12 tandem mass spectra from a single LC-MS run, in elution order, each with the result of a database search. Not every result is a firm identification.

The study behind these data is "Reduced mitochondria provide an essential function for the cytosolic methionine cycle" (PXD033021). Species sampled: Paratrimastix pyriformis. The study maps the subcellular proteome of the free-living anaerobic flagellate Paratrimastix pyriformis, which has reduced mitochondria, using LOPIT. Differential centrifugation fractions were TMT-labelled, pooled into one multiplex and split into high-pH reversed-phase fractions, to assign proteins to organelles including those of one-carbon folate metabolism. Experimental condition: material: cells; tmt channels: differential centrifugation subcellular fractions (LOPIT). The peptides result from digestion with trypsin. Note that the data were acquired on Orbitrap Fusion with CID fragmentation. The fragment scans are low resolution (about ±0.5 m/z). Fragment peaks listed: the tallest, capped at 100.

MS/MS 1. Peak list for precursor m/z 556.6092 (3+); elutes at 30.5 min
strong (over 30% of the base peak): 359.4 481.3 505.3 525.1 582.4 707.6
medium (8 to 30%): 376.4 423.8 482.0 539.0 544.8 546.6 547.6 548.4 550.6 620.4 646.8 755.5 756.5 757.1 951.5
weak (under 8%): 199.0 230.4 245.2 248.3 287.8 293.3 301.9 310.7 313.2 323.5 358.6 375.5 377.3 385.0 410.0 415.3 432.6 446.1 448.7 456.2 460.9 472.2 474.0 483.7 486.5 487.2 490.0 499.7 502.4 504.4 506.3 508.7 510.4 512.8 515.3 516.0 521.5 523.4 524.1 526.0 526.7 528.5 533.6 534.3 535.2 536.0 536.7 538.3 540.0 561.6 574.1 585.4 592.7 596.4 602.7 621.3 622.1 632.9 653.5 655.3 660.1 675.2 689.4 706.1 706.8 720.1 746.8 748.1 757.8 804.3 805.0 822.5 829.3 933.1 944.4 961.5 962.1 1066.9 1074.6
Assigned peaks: 376.4 y1 +K(tmt), 505.3 y2 +E, 620.4 y3 +D, 707.6 y4 +S, 822.5 y5 +D, 951.5 y6 +E, 359.4 b4^2, 423.8 b5^2 +E, 961.5 b6 +D, 481.3 b6^2, 525.1 b7^2 +S, 582.4 b8^2 +D, 646.8 b9^2 +E, 550.6 parent-18^3, 377.3 y1 13C, 506.3 y2 13C, 621.3 y3 13C
Candidate: (tmt)-RSEDEDSDEK(tmt)
Match probability: 0.99
Mods: a TMT 6/10/11-plex tag on the N-terminus and a TMT 6/10/11-plex tag on K10 | Theoretical neutral mass: 1666.8052 Da | Precursor mass error: +0.4 ppm | From protein: DNA repair protein RAD50 (PAPYR_561, A0ABQ8UTX3)

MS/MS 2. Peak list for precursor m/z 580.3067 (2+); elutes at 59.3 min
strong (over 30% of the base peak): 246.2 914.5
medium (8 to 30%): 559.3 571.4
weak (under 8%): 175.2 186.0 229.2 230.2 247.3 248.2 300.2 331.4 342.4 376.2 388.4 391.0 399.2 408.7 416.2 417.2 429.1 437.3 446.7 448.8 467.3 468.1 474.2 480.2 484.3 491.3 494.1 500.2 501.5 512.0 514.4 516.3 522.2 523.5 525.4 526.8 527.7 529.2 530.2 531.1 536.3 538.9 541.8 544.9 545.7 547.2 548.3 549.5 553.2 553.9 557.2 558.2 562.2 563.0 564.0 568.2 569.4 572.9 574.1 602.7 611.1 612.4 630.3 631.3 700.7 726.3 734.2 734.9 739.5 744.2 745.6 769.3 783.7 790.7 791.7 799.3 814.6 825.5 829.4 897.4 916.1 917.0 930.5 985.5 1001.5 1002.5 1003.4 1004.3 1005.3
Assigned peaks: 175.2 y1 +R, 246.2 y2 +A, 529.2 y5 +PAD, 744.2 y7 +NT, 416.2 b1 +(tmt)-W, 530.2 b2 +N, 631.3 b3 +T, 914.5 b6 +PAD, 985.5 b7 +A, 229.2 y2-17, 726.3 y7-18, 571.4 parent-18^2, 531.1 b2 13C
Candidate: (tmt)-WNTPADAR
Match probability: 0.95
Mods: a TMT 6/10/11-plex tag on the N-terminus | Theoretical neutral mass: 1158.5985 Da | Precursor mass error: +0.3 ppm | From protein: dolichyl-diphosphooligosaccharide--protein glycotransferase (PAPYR_2101, A0ABQ8UQT7)

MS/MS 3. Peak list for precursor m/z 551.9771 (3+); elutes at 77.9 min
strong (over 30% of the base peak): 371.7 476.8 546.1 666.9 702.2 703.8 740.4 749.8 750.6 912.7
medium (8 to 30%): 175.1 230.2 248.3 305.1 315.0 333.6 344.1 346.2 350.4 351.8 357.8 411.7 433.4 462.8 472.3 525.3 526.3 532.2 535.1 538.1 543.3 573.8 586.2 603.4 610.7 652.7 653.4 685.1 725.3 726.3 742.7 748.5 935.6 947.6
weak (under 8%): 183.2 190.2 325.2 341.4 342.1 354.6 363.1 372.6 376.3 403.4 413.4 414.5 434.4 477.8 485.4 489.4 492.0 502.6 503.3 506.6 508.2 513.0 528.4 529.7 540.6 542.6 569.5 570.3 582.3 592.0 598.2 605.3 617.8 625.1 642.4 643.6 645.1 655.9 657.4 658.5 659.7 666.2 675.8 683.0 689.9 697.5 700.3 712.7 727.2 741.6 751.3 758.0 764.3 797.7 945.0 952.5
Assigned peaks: 175.1 y1 +R, 508.2 y3 +WF, 605.3 y4 +P, 702.2 y5 +P, 351.8 y5^2, 912.7 y7 +PI, 535.1 y8^2 +R, 655.9 y10^2 +QN, 344.1 b1 +(tmt)-N, 472.3 b2 +Q, 586.2 b3 +N, 371.7 b4^2 +R, 952.5 b6 +PI, 476.8 b6^2, 525.3 b7^2 +P, 573.8 b8^2 +P, 666.9 b9^2 +W, 740.4 b10^2 +F, 305.1 y2-17, 725.3 b4-17, 546.1 parent-18^3
Candidate: (tmt)-NQNRPIPPWFR
Match probability: 0.99
Mods: a TMT 6/10/11-plex tag on the N-terminus | Theoretical neutral mass: 1652.9102 Da | Precursor mass error: -0.5 ppm | From protein: Large subunit ribosomal protein L39e (PAPYR_10968, A0ABQ8U4T2)

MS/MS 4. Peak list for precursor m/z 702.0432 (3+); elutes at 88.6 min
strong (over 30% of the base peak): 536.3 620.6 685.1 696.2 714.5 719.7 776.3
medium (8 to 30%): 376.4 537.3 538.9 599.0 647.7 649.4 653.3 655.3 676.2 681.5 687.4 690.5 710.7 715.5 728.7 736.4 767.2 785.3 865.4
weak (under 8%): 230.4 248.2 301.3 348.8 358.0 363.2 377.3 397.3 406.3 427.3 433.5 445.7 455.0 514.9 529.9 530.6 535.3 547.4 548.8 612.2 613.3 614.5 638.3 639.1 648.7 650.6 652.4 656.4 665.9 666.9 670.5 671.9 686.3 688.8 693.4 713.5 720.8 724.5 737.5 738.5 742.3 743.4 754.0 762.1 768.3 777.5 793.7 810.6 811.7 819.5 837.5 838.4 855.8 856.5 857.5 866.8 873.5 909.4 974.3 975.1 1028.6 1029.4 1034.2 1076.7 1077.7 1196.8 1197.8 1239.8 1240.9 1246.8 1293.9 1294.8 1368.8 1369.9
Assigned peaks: 376.4 y1 +K(tmt), 536.3 y2 +C(cam), 649.4 y3 +L, 736.4 y4 +S, 865.4 y5 +E, 1028.6 y6 +Y, 1196.8 y8 +PA, 599.0 y8^2, 647.7 y9^2 +P, 301.3 b1 +(tmt)-A, 714.5 b5, 1076.7 b9, 538.9 b9^2, 1239.8 b10 +Y, 620.6 b10^2, 1368.8 b11 +E, 685.1 b11^2, 728.7 b12^2 +S, 785.3 b13^2 +L, 719.7 b12-18^2, 776.3 b13-18^2, 377.3 y1 13C, 537.3 y2 13C, 715.5 b5 13C, 737.5 y4 13C, 1029.4 y6 13C, 1077.7 b9 13C, 1240.9 b10 13C
Candidate: (tmt)-APTNTPPPAYESLC(cam)K(tmt)
Match probability: 0.99
Mods: a TMT 6/10/11-plex tag on the N-terminus, carbamidomethylation on C14 and a TMT 6/10/11-plex tag on K15 | Theoretical neutral mass: 2103.1076 Da | Precursor mass error: +0.1 ppm | From protein: 6-deoxyerythronolide-B synthase EryA1 (PAPYR_2110, A0ABQ8UUU9)

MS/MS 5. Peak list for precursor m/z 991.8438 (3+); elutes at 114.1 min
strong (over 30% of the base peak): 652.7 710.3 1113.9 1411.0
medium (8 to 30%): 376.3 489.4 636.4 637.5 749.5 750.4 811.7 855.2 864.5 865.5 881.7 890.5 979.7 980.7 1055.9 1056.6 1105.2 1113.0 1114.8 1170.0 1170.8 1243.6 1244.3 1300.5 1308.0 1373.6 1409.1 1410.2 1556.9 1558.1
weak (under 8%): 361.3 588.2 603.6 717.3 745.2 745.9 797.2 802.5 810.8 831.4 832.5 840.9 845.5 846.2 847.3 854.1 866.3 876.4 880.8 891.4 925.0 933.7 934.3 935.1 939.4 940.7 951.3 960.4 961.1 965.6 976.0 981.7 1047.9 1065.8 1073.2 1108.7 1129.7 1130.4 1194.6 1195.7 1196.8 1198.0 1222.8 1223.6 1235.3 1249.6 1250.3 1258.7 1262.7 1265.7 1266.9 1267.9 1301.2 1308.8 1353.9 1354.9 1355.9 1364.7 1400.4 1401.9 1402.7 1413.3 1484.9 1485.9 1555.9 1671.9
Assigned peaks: 376.3 y1 +K(tmt), 489.4 y2 +L, 636.4 y3 +F, 749.5 y4 +I, 864.5 y5 +D, 979.7 y6 +D, 1108.7 y7 +E, 1195.7 y8 +S, 1555.9 y12, 361.3 b1 +(tmt)-M, 717.3 b4 +VQE, 831.4 b5 +N, 652.7 b7^2 +K(tmt)D, 710.3 b8^2 +D, 1055.9 b15^2, 1113.0 b16^2 +D, 1170.0 b17^2 +I, 750.4 y4 13C, 865.5 y5 13C, 1196.8 y8 13C
Candidate: (tmt)-MVQENK(tmt)DDAMSASEDDIFLK(tmt)
Match probability: 0.99
Mods: a TMT 6/10/11-plex tag on the N-terminus, a TMT 6/10/11-plex tag on K6 and a TMT 6/10/11-plex tag on K20 | Theoretical neutral mass: 2972.5080 Da | Precursor mass error: +0.5 ppm | From protein: DNA-directed RNA polymerase subunit (PAPYR_1390, A0ABQ8USU9)

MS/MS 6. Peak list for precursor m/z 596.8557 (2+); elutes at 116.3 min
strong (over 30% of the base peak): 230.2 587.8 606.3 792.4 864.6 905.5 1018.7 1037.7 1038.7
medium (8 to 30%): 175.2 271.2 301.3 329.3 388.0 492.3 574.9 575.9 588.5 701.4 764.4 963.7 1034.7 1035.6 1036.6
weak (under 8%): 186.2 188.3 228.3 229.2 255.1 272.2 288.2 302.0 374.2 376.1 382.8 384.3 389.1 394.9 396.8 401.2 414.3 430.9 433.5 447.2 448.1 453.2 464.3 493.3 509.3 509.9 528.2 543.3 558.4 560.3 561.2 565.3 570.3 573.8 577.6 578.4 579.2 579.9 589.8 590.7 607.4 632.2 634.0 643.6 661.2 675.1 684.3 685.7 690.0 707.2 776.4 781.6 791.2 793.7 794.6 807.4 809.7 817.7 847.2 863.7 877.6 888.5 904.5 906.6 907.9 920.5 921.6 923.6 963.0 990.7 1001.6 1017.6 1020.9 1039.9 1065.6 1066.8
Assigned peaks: 175.2 y1 +R, 288.2 y2 +L, 401.2 y3 +L, 701.4 y5 +NW, 864.6 y6 +Y, 329.3 b1 +(tmt)-V, 492.3 b2 +Y, 606.3 b3 +N, 792.4 b4 +W, 905.5 b5 +L, 1018.7 b6 +L, 271.2 y2-17, 384.3 y3-17, 570.3 y4-17, 888.5 b5-17, 1001.6 b6-17, 301.3 a1, 464.3 a2, 578.4 a3, 764.4 a4, 877.6 a5, 990.7 a6, 587.8 parent-18^2, 493.3 b2 13C, 607.4 b3 13C, 906.6 b5 13C
Candidate: (tmt)-VYNWLLR
Match probability: 0.99
Mods: a TMT 6/10/11-plex tag on the N-terminus | Theoretical neutral mass: 1191.6967 Da | Precursor mass error: +0.1 ppm | From protein: HECT E3 ubiquitin ligase (PAPYR_11101, A0ABQ8U8Q8)

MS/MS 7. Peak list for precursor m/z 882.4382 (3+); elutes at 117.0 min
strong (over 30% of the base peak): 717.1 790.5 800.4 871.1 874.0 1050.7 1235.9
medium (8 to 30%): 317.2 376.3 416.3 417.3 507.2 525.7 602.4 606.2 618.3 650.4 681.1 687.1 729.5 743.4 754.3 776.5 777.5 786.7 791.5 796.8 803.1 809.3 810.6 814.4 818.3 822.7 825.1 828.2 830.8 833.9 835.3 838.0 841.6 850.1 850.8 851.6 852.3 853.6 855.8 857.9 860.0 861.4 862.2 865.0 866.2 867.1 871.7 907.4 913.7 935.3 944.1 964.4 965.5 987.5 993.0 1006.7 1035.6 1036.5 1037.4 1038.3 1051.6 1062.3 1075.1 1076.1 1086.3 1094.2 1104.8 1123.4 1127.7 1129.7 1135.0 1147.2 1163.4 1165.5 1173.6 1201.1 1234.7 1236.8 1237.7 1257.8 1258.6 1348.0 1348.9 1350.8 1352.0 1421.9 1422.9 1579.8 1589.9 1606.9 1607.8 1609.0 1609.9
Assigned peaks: 317.2 y3 +AAR, 776.5 y8, 871.1 b14^2, 1094.2 b18^2, 1129.7 b19^2 +A, 1235.9 b22^2 +AAA, 606.2 y6 or b4
Candidate: (tmt)-YGVGAFNVNNM(ox)ESLQGIM(ox)AAAAR
Match probability: 0.60
Other possibilities: none of these (prob. 0.40)

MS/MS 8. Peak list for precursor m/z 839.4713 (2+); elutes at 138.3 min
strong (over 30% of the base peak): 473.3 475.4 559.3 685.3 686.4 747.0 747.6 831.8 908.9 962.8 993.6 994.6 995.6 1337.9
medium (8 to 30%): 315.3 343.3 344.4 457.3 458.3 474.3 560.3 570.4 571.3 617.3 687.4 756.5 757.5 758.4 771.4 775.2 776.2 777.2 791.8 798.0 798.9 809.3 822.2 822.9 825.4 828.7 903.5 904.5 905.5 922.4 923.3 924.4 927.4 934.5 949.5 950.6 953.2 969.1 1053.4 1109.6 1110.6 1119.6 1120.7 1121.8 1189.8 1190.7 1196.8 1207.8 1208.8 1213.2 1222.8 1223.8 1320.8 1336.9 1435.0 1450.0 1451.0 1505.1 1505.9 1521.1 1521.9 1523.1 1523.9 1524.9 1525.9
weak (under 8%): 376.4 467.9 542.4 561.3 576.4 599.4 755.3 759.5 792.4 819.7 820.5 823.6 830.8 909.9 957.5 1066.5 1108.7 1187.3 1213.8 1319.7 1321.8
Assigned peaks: 559.3 y5, 922.4 y8 +FSE, 993.6 y9 +A, 1108.7 y10 +D, 343.3 b1 +(tmt)-L, 457.3 b2 +N, 570.4 b3 +L, 685.3 b4 +D, 756.5 b5 +A, 903.5 b6 +F, 1119.6 b8 +SE, 1319.7 b10 +SI, 904.5 y8-18, 315.3 a1, 905.5 y8-18 13C
Candidate: (tmt)-LNLDAFSESIIAR
Match probability: 0.90
Mods: a TMT 6/10/11-plex tag on the N-terminus | Theoretical neutral mass: 1676.9300 Da | Precursor mass error: -1.2 ppm | From protein: Cation-chloride cotransporter (PAPYR_3333, A0ABQ8US18)

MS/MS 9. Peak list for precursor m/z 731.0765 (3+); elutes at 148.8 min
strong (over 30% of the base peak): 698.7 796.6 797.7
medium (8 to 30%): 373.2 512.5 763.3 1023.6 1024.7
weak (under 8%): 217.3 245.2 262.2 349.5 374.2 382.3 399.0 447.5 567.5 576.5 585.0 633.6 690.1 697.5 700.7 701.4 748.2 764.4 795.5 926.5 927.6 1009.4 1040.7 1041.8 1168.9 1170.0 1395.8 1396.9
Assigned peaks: 763.3 y6, 382.3 y6^2, 926.5 y7 +Y, 1023.6 y8 +P, 512.5 y8^2, 1395.8 y11 +PFQ, 698.7 y11^2, 748.2 y12^2 +V, 697.5 b4, 796.6 b5 +V, 399.0 b5^2, 1040.7 b7 +PF, 1168.9 b8 +Q, 585.0 b8^2, 633.6 b9^2 +P, 373.2 y6-18^2, 764.4 y6 13C, 797.7 b5 13C
Candidate: (tmt)-LQLLVPFQPYPQEAYR
Match probability: 0.90
Mods: a TMT 6/10/11-plex tag on the N-terminus | Theoretical neutral mass: 2190.2040 Da | Precursor mass error: +1.7 ppm

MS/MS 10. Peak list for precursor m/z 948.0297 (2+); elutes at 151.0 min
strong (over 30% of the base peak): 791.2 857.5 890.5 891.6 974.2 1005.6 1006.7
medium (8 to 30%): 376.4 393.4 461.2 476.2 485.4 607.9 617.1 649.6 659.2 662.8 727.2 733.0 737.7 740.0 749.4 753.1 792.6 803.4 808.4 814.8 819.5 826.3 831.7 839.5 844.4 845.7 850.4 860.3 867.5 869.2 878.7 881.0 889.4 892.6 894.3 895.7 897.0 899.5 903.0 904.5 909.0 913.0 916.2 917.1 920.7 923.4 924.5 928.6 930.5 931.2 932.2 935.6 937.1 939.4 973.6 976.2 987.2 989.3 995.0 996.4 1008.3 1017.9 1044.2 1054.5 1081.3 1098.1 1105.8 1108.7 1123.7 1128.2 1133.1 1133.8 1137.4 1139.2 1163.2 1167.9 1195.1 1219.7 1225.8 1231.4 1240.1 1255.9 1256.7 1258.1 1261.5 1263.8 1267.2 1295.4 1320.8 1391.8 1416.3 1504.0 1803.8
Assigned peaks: 1005.6 y9, 1219.7 y11 +DV, 393.4 b1 +(tmt)-Y, 791.2 b5, 890.5 y8 or b6, 1006.7 y9 13C
Candidate: (tmt)-YIGLDVDPTSLAFVR
Match probability: 0.90
Mods: a TMT 6/10/11-plex tag on the N-terminus | Theoretical neutral mass: 1894.0403 Da | Precursor mass error: +2.4 ppm | From protein: Ubiquitin thioesterase OTU1 (PAPYR_6932, A0ABQ8UE52)

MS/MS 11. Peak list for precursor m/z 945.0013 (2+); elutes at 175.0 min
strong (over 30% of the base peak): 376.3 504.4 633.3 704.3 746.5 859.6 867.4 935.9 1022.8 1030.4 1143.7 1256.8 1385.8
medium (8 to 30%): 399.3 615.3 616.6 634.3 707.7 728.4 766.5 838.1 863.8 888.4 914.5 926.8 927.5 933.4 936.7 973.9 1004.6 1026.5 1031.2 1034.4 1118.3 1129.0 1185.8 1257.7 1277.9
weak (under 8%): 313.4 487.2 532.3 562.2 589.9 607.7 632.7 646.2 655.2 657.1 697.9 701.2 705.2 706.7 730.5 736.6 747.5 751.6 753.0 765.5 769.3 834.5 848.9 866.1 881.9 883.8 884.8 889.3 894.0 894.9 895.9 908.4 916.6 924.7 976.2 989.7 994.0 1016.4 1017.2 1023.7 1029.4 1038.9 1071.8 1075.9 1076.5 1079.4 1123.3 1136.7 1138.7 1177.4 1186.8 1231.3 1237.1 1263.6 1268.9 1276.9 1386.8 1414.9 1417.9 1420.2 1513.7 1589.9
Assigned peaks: 376.3 y1 +K(tmt), 504.4 y2 +Q, 746.5 y4 +LE, 859.6 y5 +L, 1022.8 y6 +Y, 1185.8 y7 +Y, 1256.8 y8 +A, 888.4 y13^2, 399.3 b4, 562.2 b5 +Y, 704.3 b7 +AA, 867.4 b8 +Y, 1030.4 b9 +Y, 1143.7 b10 +L, 1385.8 b12 +LE, 1513.7 b13 +Q, 616.6 y3-17, 728.4 y4-18, 1004.6 y6-18, 615.3 b6-18, 633.3 b6 or y3, 935.9 parent-18^2, 705.2 b7 13C, 747.5 y4 13C, 1023.7 y6 13C, 1186.8 y7 13C, 1257.7 y8 13C, 1386.8 b12 13C
Candidate: (ac)-AGLDYAAYYLLEQK(tmt)
Match probability: 0.99
Mods: acetylation on the N-terminus and a TMT 6/10/11-plex tag on K14 | Theoretical neutral mass: 1887.9821 Da | Precursor mass error: +3.1 ppm | From protein: SNF2 N-terminal domain-containing protein (PAPYR_5835, A0ABQ8UGS4)

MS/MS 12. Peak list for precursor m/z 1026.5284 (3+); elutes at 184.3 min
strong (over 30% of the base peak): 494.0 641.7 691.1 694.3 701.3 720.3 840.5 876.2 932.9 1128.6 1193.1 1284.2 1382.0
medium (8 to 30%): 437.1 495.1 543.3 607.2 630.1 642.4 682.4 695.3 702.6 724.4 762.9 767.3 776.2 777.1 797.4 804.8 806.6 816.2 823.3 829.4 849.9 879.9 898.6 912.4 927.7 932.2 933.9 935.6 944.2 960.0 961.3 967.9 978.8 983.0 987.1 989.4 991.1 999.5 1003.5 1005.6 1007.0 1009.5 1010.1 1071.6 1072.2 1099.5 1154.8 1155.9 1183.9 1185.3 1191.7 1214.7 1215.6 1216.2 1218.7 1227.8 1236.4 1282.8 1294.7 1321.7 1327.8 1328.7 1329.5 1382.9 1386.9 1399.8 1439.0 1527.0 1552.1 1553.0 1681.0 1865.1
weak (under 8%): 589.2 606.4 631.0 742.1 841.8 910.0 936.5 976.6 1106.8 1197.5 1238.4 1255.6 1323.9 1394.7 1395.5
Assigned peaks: 437.1 y3 +M(ox)DR, 494.0 y4 +G, 607.2 y5 +L, 694.3 y6 +S, 823.3 y7 +E, 1099.5 y9 +YI, 1214.7 y10 +D, 1327.8 y11 +I, 898.6 y17^2, 543.3 b3 +(tmt)-LEA, 701.3 b5 +GT, 912.4 b7 +PN, 606.4 b10^2 +IEG, 1282.8 b11 +A, 1382.0 b12 +V, 804.8 b15^2 +GLG, 840.5 b16^2 +A, 876.2 b17^2 +A, 932.9 b18^2 +I, 1071.6 b20^2 +DY, 1128.6 b21^2 +I, 1193.1 b22^2 +E, 1236.4 b23^2 +S, 1394.7 b26^2 +LGM(ox), 589.2 y5-18, 1197.5 y10-17, 495.1 y4 13C, 695.3 y6 13C, 1215.6 y10 13C, 1328.7 y11 13C, 1382.9 b12 13C
Candidate: (tmt)-LEAGTPNIEGAVGLGAAIDYIESLGM(ox)DR
Match probability: 0.99
Mods: a TMT 6/10/11-plex tag on the N-terminus and oxidation on M26 | Theoretical neutral mass: 3076.5590 Da | Precursor mass error: +1.4 ppm